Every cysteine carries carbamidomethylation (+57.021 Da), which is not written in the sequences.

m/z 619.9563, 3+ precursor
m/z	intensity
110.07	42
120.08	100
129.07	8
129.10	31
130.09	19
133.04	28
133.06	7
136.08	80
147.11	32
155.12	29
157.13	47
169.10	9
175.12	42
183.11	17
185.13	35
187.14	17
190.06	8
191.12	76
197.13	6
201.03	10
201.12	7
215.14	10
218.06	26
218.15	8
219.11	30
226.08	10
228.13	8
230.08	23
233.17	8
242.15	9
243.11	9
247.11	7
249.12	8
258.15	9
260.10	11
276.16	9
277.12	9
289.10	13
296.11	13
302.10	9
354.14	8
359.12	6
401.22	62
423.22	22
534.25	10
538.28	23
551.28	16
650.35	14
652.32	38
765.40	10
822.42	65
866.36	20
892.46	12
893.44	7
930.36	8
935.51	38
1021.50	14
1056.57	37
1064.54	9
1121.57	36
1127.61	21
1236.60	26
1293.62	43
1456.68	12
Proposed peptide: LAGCYGN(deam)GELGINHPER
Probability: 0.99
Formula: C78H120N24O27S | Theoretical neutral mass: 1856.8475 Da | Mass error: -0.3 ppm | Explained intensity: 50% | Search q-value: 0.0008 | Order not fixed by the main ion series: L1-A2, G8-E9, P15-E16
Fragment annotation: 175.12 = y1 +R; 401.22 = y3 +PE; 538.28 = y4 +H; 652.32 = y5 +N; 765.40 = y6 +I; 822.42 = y7 +G; 935.51 = y8 +L; 1121.57 = y10 +GE; 1236.60 = y11 +N(deam); 1293.62 = y12 +G; 1456.68 = y13 +Y; 185.13 = b2 +LA; 242.15 = b3 +G; 157.13 = a2; 129.07 = int. AG; 190.06 = int. GC-28; 218.06 = int. GC; 228.13 = int. IN; 289.10 = int. AGC; 302.10 = int. N(deam)GE; 359.12 = int. GN(deam)GE; 110.07 = immonium H; 133.04 = immonium C(cam); 136.08 = immonium Y

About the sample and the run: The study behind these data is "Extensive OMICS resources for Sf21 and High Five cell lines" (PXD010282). The study covers Spodoptera frugiperda and Trichoplusia ni. Experimental condition: strain: Sf21; material: cells; extract: tryptic peptides, high pH reversed-phase prefractionated; method: MaxQuant Andromeda peak list, HCD FTMS. Proteins were proteolysed with trypsin. Fragment peaks have been charge-reduced to 1+ wherever their charge could be determined.